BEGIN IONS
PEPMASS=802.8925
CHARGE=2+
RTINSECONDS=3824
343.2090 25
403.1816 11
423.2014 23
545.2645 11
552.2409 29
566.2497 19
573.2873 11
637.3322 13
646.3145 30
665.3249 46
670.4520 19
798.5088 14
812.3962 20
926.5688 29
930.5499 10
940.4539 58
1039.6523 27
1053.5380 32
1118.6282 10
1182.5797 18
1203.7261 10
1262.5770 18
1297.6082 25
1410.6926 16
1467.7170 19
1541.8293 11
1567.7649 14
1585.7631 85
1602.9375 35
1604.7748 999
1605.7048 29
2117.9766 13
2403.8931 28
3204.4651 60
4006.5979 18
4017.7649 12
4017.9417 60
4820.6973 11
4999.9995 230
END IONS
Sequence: HGLDEIFFTSDAPR (confident, 99%)
Calculated monoisotopic mass: 1603.7631 Da; Mass error: +4.6 ppm; Explained intensity: 64%; Order not shown by the fragments: S10-D11, A12-R14
Assignments:
y3: 343.21
b4: 423.20
y5: 545.26
b5: 552.24
a6: 637.33
y6: 646.31
b6: 665.32
b7: 812.40
y8: 940.45
y9: 1053.54
y10: 1182.58
b11: 1262.58
y11: 1297.61
y12: 1410.69
y13: 1467.72
parent: 1604.77

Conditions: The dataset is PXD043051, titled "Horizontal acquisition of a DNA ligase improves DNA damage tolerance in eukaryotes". The sample was obtained from Adineta vaga. Sample details: material: whole animal soluble protein extract. Protein cleavage by trypsin. Instrument for these spectra: timsTOF Pro.